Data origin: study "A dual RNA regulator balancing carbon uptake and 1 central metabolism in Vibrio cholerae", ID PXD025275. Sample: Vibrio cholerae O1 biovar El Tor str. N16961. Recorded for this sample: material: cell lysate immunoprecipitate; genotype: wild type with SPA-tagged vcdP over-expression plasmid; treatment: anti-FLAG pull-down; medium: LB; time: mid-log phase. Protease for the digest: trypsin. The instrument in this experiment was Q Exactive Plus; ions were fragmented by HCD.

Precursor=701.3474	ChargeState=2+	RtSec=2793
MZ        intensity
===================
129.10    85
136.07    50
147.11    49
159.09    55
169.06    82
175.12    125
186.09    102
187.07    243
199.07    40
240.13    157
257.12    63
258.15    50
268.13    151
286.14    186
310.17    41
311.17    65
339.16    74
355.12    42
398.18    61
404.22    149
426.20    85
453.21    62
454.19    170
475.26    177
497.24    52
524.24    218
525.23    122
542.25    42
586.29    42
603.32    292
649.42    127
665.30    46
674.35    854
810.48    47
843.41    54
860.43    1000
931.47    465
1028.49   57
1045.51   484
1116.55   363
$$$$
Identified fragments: imm W (159.09), b_2-H2O (169.06), y_1 (175.12), internal-AN (186.09), b_2 (187.07), internal-ANA (257.12), a_3 (258.15), b_3-H2O (268.13), b_3 (286.14), b_4-H2O (339.16), y_4 (404.22), b_5-H2O (453.21), b_5-NH3 (454.19), y_5 (475.26), b_6-H2O (524.24), b_6-NH3 (525.23), b_6 (542.25), y_6-NH3 (586.29), y_6 (603.32), y_7 (674.35), y_8-NH3 (843.41), y_8 (860.43), y_9 (931.47), y_10-NH3 (1028.49), y_10 (1045.51), y_11 (1116.55)
Proposed peptide: EGVANAWAQAGTAR [99%]
Molecular formula: C59H92N20O20; Matched intensity: 86%; Cleavages seen: 10 of 13; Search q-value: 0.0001; Organism: Vibrio cholerae; Precursor neutral mass: 1400.680 Da